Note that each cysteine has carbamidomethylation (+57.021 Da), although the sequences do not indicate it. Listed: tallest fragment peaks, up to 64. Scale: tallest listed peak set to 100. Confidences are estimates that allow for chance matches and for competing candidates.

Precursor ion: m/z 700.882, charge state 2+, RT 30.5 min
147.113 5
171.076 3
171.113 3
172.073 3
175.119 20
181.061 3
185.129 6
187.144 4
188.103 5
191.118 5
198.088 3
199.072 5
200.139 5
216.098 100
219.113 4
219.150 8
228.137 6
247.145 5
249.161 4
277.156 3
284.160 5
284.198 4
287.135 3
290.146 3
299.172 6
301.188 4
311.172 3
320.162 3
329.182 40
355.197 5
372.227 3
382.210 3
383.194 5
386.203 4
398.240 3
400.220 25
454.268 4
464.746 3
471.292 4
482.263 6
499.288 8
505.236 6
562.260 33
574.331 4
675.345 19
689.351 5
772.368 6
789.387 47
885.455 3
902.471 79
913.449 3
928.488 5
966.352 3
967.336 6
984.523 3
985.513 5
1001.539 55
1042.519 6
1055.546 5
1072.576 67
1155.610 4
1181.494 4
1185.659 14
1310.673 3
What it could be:
1) TNIAVLNLGTNDR, high
Elemental formula: C58H101N19O21 | Calculated monoisotopic mass: 1399.7419 Da | Cleavages seen: 10 of 12 | Measured neutral mass: 1399.749 Da | Residues the ladder does not order: T1-N2, T10-N11
Identified fragments: 216.098: b2+; 902.471: y8+; 1072.576: y10+; 1001.539: y9+; 789.387: y7+; 329.182: b3+; 562.260: y5+; 400.220: b4+; 175.119: y1+; 675.345: y6+; 1185.659: y11+; 499.288: b5+; 228.137: int. NI; 482.263: b5-NH3+; 299.172: int. NIA; 505.236: y4+; 185.129: int. IA; 188.103: a2+; 383.194: b4-NH3+; 199.072: b2-NH3+; 200.139: int. NI-CO; 1055.546: y10-NH3+; 386.203: int. NLGT; 301.188: a3+; 284.198: int. IAV; 471.292: a5+; 171.113: int. AV; 382.210: b4-H2O+; 198.088: b2-H2O+; 372.227: a4+; 398.240: int. NIAV; 311.172: b3-H2O+; 290.146: y2+
Likely interfering peptide: FVLGGPAADAGLTGR (2+), giving 247.145: b2+; 574.331: y6+; 928.488: y10+; 985.513: y11+; 1155.610: y13+

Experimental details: Conditions of this sample: organism: Plasmodium falciparum; strain: NF54; extract: streptavidin pull-down of biotinylated proteins; method: nanoLC-MS/MS Orbitrap Exploris 480 DDA positive mode. Cleaved with trypsin. These are HCD spectra.